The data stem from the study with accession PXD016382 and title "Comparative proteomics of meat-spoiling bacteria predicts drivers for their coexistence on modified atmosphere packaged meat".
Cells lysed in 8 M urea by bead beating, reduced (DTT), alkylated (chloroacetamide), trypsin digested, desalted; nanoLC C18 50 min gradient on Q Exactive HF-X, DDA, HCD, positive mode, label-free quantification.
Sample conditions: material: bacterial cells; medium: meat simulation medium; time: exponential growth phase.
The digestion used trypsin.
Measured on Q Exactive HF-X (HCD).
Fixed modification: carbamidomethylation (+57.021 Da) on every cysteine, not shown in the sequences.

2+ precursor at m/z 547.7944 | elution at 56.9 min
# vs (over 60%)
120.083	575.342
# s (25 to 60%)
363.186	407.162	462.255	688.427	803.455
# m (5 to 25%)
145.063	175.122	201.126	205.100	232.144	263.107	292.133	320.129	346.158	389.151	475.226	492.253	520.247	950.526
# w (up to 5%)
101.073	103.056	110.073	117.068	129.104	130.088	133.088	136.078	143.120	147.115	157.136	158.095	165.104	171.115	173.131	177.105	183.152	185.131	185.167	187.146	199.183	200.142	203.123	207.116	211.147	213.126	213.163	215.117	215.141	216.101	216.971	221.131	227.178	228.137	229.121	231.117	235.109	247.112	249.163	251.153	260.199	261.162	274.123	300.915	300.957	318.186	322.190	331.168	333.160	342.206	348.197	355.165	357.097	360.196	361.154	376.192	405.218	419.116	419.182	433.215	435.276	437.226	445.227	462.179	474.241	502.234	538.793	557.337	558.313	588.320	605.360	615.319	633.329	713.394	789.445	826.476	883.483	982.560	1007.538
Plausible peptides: {"SGFDILVMGR": "99%"}
Mods: none | Monoisotopic mass: 1093.5590 Da | Precursor error: +13.9 ppm | Cleavages seen: 8 of 9 | Protein match: Transcription antiterminator BglG (licT, A0A1D2KEQ0) | Organism: Brochothrix thermosphacta | Stretches of unproven order: S1-G2
Fragment matches: a2 117.068; F immonium 120.083; b2 145.063; y1-17 158.095; y1 175.122; int GF-28 177.105; int LV-28 185.167; int IL-28 199.183; int DI-28 201.126; int GF 205.100; int LV 213.163; y2-17 215.117; int IL 227.178; int DI 229.121; y2 232.144; int FD-28 235.109; int FD 263.107; b3-18 274.123; b3 292.133; int GFD 320.129; int DIL 342.206; y3-17 346.158; y3 363.186; int FDI 376.192; b4-18 389.151; b4 407.162; int GFDI 433.215; y4-17 445.227; y4 462.255; a5 492.253; b5-18 502.234; b5 520.247; p-18^2+ 538.793; y5-17 558.313; y5 575.342; b6-18 615.319; b6 633.329; y6 688.427; y7 803.455; y8 950.526